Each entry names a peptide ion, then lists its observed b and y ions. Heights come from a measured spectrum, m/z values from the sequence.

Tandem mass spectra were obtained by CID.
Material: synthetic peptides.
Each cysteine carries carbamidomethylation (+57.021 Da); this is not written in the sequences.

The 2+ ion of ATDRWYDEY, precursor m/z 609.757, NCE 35
(173.0921,0.4) b2
(182.0812,15.9) y1
(288.1190,0.7) b3
(311.1237,8.2) y2
(397.1850,0.9) b6^2
(426.1507,16.4) y3
(444.2201,12.7) b4
(454.6985,9.8) b7^2
(466.2009,0.5) y6^2
(519.2198,80.3) b8^2
(523.7144,0.5) y7^2
(574.2382,3.5) y8^2
(589.2141,10.2) y4
(630.2994,22.5) b5
(775.2933,7.3) y5
(793.3628,71.1) b6
(908.3897,49.3) b7
(931.3945,2.5) y6
(1037.4323,100.0) b8
(1046.4214,9.1) y7
(1147.4691,0.5) y8

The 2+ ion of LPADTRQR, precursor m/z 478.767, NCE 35
(175.1190,31.7) y1
(211.1441,4.3) b2
(282.1812,1.1) b3
(303.1775,95.2) y2
(327.6821,1.9) b6^2
(338.1803,1.4) y5^2
(373.6988,4.2) y6^2
(397.2082,9.4) b4
(422.2252,9.8) y7^2
(459.2786,10.7) y3
(498.2558,2.5) b5
(560.3263,8.6) y4
(654.3569,100.0) b6
(675.3533,1.4) y5
(746.3904,1.6) y6
(782.4155,39.8) b7
(843.4431,0.6) y7

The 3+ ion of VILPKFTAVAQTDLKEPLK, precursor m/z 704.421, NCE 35
(213.1598,4.1) b2
(260.1969,0.6) y2
(276.1994,0.2) b5^2
(326.2438,3.3) b3
(357.2496,7.3) y3
(364.2393,2.0) y6^2
(400.2574,0.4) b7^2
(423.2966,0.6) b4
(435.7760,0.5) b8^2
(472.2766,2.7) y8^2
(485.3102,1.0) b9^2
(486.2922,4.3) y4
(520.8288,1.1) b10^2
(536.3058,1.7) y9^2
(551.3915,0.6) b5
(571.8244,5.3) y10^2
(584.8581,1.3) b11^2
(614.3872,13.3) y5
(621.3586,2.9) y11^2
(635.3819,3.7) b12^2
(698.4600,0.1) b6
(707.4010,1.4) y13^2
(727.4713,5.4) y6
(749.4374,1.7) b14^2
(780.9352,14.7) y14^2
(799.5076,1.0) b7
(813.4849,1.3) b15^2
(842.4982,8.5) y7
(844.9827,6.3) y15^2
(870.5447,6.2) b8
(878.0062,9.3) b16^2
(893.5091,100.0) y16^2
(926.5326,2.5) b17^2
(943.5459,11.3) y8
(950.0511,45.7) y17^2
(969.6132,6.2) b9
(983.0746,6.0) b18^2
(1006.5931,3.0) y18^2
(1040.6503,2.8) b10
(1071.6045,3.9) y9
(1142.6416,4.3) y10
(1168.7089,1.1) b11
(1241.7100,0.9) y11
(1269.7566,0.3) b12
(1312.7471,0.5) y12
(1384.7834,0.8) b13
(1413.7948,0.7) y13
(1497.8676,0.5) b14
(1560.8632,0.3) y14

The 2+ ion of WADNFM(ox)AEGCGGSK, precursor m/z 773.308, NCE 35
(234.1448,1.8) y2
(258.1237,9.7) b2
(291.1663,4.1) y3
(348.1878,15.9) y4
(373.1506,9.4) b3
(383.1634,0.4) y8^2
(456.6811,0.9) y9^2
(487.1936,10.1) b4
(508.2184,10.2) y5
(530.2153,4.1) y10^2
(565.2399,100.0) y6
(587.2368,2.8) y11^2
(634.2620,22.3) b5
(644.7502,11.3) y12^2
(680.2688,7.7) y13^2
(694.2825,43.9) y7
(765.3196,93.7) y8
(781.2974,3.1) b6
(852.3345,8.7) b7
(912.3550,82.5) y9
(981.3771,18.3) b8
(1038.3986,4.2) b9
(1059.4233,38.2) y10
(1173.4663,30.9) y11
(1198.4292,7.0) b10
(1255.4507,2.6) b11
(1288.4933,56.6) y12
(1312.4722,1.3) b12
(1359.5304,9.2) y13
(1399.5042,2.5) b13

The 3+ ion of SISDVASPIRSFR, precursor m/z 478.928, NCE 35
(175.1190,0.3) y1
(201.1234,7.9) b2
(205.1133,0.1) y3^2
(283.1639,0.1) y4^2
(288.1554,0.9) b3
(322.1874,0.1) y2
(339.7059,0.1) y5^2
(388.2323,0.9) y6^2
(403.1823,0.9) b4
(409.2194,0.2) y3
(431.7483,4.2) y7^2
(467.2669,12.9) y8^2
(502.2508,1.9) b5
(513.7825,0.1) b10^2
(516.8011,3.4) y9^2
(557.2986,0.1) b11^2
(565.3205,0.3) y4
(573.2878,1.3) b6
(574.3146,4.4) y10^2
(617.8306,100.0) y11^2
(660.3199,0.4) b7
(674.3726,0.2) y12^2
(757.3727,0.1) b8
(775.4573,0.1) y6

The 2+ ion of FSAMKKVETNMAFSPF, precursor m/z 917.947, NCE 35
(263.1390,17.3) y2
(306.1448,5.3) b3
(350.1711,24.2) y3
(437.1853,7.9) b4
(461.2468,1.0) b8^2
(497.2395,3.2) y4
(565.2803,8.9) b5
(568.2766,6.7) y5
(634.3123,9.8) b11^2
(669.8309,10.7) b12^2
(693.3752,14.3) b6
(699.3171,7.1) y6
(743.3651,16.1) b13^2
(765.3782,15.1) y13^2
(786.8811,100.0) b14^2
(792.4437,33.1) b7
(800.8967,10.5) y14^2
(813.3600,7.6) y7
(835.4075,59.6) b15^2
(844.4128,20.2) y15^2
(921.4863,6.3) b8
(1022.5339,12.8) b9
(1043.4503,6.3) y9
(1136.5769,29.3) b10
(1142.5187,4.0) y10
(1267.6173,31.2) b11
(1270.6136,15.2) y11
(1338.6544,35.0) b12
(1398.7086,4.7) y12
(1485.7229,52.9) b13
(1529.7490,0.8) y13
(1572.7549,72.4) b14
(1600.7863,0.1) y14

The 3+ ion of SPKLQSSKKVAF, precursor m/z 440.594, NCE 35
(157.0972,6.7) b3^2
(166.0863,29.5) y1
(185.0921,11.3) b2
(232.6470,0.3) y4^2
(237.1234,8.5) y2
(277.6685,1.7) b5^2
(313.1870,3.5) b3
(321.1845,2.1) b6^2
(336.1918,0.7) y3
(340.2105,7.4) y6^2
(364.7005,2.3) b7^2
(383.7265,6.3) y7^2
(426.2711,5.8) b4
(428.7480,25.9) b8^2
(447.7558,1.7) y8^2
(464.2867,7.3) y4
(492.7955,7.6) b9^2
(504.2979,35.3) y9^2
(542.3297,24.5) b10^2
(554.3297,6.3) b5
(568.3453,92.6) y10^2
(577.8482,100.0) b11^2
(592.3817,8.2) y5
(616.8717,18.0) y11^2
(641.3617,3.2) b6
(679.4138,3.9) y6
(728.3937,1.8) b7
(766.4457,6.5) y7
(856.4887,1.7) b8
(894.5043,0.4) y8
(984.5837,0.2) b9
(1007.5884,0.3) y9

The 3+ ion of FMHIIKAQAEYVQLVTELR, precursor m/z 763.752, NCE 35
(259.6503,0.6) y4^2
(265.1332,0.6) b4^2
(279.1162,1.3) b2
(288.2030,19.2) y2
(309.1845,1.2) y5^2
(416.1751,24.2) b3
(417.2456,26.2) y3
(421.2413,3.8) b7^2
(429.7558,4.6) y7^2
(479.2900,4.2) y8^2
(485.2706,3.9) b8^2
(518.2933,69.6) y4
(529.2592,20.3) b4
(560.8217,4.9) y9^2
(585.3104,21.9) b10^2
(617.3617,100.0) y5
(625.3430,1.5) y10^2
(642.3432,32.8) b5
(660.8615,3.2) y11^2
(666.8421,63.4) b11^2
(716.3763,89.6) b12^2
(724.8908,4.7) y12^2
(730.4457,80.3) y6
(770.4382,4.0) b6
(780.4056,49.7) b13^2
(824.4568,12.4) y14^2
(836.9476,100.0) b14^2
(841.4753,15.7) b7
(858.5043,96.1) y7
(880.9989,41.5) y15^2
(886.4818,66.4) b15^2
(937.5410,47.1) y16^2
(957.5728,35.7) y8
(969.5339,9.6) b8
(1001.5270,22.6) b17^2
(1006.0704,26.0) y17^2
(1040.5709,5.0) b9
(1120.6361,17.7) y9
(1169.6135,10.3) b10
(1249.6787,5.4) y10
(1320.7158,3.9) y11
(1332.6769,6.7) b11
(1431.7454,8.0) b12
(1448.7744,0.3) y12
(1519.8115,0.9) y13
(1559.8040,0.1) b13
(1647.9065,0.1) y14
(1771.9564,0.1) b15

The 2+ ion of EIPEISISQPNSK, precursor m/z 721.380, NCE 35
(234.1448,0.4) y2
(243.1339,0.5) b2
(340.1867,2.5) b3
(348.1878,0.3) y3
(387.2112,0.2) y7^2
(445.2405,14.2) y4
(469.2293,1.2) b4
(487.2693,0.2) y9^2
(573.2991,5.4) y5
(582.3134,4.5) b5
(600.3170,100.0) y11^2
(656.8590,1.5) y12^2
(660.3311,11.3) y6
(669.3454,1.3) b6
(773.4152,2.8) y7
(782.4294,2.2) b7
(860.4472,11.0) y8
(869.4615,3.2) b8
(973.5313,3.5) y9
(997.5201,4.5) b9
(1094.5729,0.1) b10
(1102.5739,1.4) y10
(1199.6266,7.1) y11
(1208.6157,0.3) b11
(1295.6478,1.3) b12
(1312.7107,0.7) y12

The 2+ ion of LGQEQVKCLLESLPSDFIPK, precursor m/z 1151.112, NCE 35
(357.2496,2.9) y3
(428.2140,2.5) b4
(504.3181,22.2) y4
(556.2725,5.5) b5
(566.7979,0.8) y10^2
(585.3210,1.9) b10^2
(619.3450,4.7) y5
(623.3399,1.1) y11^2
(649.8423,3.1) b11^2
(655.3409,22.0) b6
(693.3583,1.5) b12^2
(706.3770,5.2) y6
(749.9003,1.8) b13^2
(783.4359,9.1) b7
(798.4267,2.5) b14^2
(803.4298,100.0) y7
(823.9448,2.0) y14^2
(873.4789,3.3) y15^2
(899.4562,5.0) b16^2
(916.5139,25.1) y8
(937.5082,6.5) y16^2
(943.4666,11.8) b8
(1002.0295,5.3) y17^2
(1003.5459,53.1) y9
(1056.5507,27.8) b9
(1066.0588,4.7) y18^2
(1078.0588,1.5) b19^2
(1094.5696,3.6) y19^2
(1132.5885,40.5) y10
(1169.6348,25.3) b10
(1245.6725,24.5) y11
(1298.6772,45.5) b11
(1358.7566,16.6) y12
(1385.7094,22.3) b12
(1498.7933,72.9) b13
(1518.7872,40.4) y13
(1595.8462,2.6) b14
(1646.8822,29.1) y14
(1682.8782,2.2) b15
(1745.9506,8.9) y15
(1797.9052,24.1) b16
(1874.0092,1.2) y16
(1944.9735,4.0) b17

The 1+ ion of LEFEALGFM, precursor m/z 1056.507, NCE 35
(354.1482,0.4) y3
(390.2024,2.7) b3
(467.2323,2.3) y4
(519.2449,1.3) b4
(538.2694,6.4) y5
(590.2820,12.0) b5
(667.3120,2.4) y6
(703.3661,24.5) b6
(760.3876,22.3) b7
(814.3804,5.5) y7
(907.4560,100.0) b8
(943.4230,0.5) y8

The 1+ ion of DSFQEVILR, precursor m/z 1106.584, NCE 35
(350.1347,0.2) b3
(401.2871,1.0) y3
(478.1932,0.9) b4
(500.3555,10.7) y4
(607.2358,5.1) b5
(629.3981,1.4) y5
(706.3043,4.6) b6
(757.4567,1.3) y6
(819.3883,2.4) b7
(904.5251,3.6) y7
(932.4724,0.6) b8
(991.5571,100.0) y8

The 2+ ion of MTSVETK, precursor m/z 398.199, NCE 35
(147.1128,7.4) y1
(233.0954,25.0) b2
(238.6394,0.1) y4^2
(248.1605,22.4) y2
(282.1554,47.3) y5^2
(320.1275,69.9) b3
(332.6792,4.3) y6^2
(377.2031,11.6) y3
(476.2715,16.8) y4
(548.2385,10.3) b5
(563.3035,100.0) y5
(649.2861,6.5) b6
(664.3512,75.1) y6